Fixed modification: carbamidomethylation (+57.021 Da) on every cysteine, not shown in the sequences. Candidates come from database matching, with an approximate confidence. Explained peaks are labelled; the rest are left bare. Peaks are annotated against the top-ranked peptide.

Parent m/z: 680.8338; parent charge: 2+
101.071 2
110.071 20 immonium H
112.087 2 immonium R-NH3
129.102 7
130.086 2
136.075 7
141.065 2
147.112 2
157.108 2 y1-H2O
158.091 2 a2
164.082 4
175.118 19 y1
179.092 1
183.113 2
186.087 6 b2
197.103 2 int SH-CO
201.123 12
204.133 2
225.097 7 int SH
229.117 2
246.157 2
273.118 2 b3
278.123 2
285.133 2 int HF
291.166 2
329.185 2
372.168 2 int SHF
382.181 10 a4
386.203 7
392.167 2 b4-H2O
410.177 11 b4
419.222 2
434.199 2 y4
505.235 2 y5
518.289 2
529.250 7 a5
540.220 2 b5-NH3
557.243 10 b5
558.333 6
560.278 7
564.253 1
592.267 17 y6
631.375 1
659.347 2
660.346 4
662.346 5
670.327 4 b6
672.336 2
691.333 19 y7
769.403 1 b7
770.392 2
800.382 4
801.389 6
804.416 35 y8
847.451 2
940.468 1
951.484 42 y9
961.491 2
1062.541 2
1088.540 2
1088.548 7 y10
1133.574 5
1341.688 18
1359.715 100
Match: ANSHFLVSAGSDR 99%
Modified residues: none; Monoisotopic mass: 1359.6531 Da; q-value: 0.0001; Protein: General transcription factor 3C polypeptide 2 (GTF3C2, Q8WUA4); Location: 624-636; Neutral mass: 1359.653 Da

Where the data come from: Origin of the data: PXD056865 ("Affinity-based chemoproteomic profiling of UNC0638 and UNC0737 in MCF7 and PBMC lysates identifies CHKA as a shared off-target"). Taxonomy: Homo sapiens. Conditions of this sample: strain: peripheral blood mononuclear cells; material: whole cell lysate; extract: affinity pull-down on immobilised UNC0965 (biotinylated UNC0638). Digest: trypsin. The mass spectrometer used for acquisition was Q Exactive. Note that fragments of known charge are reported as if singly charged.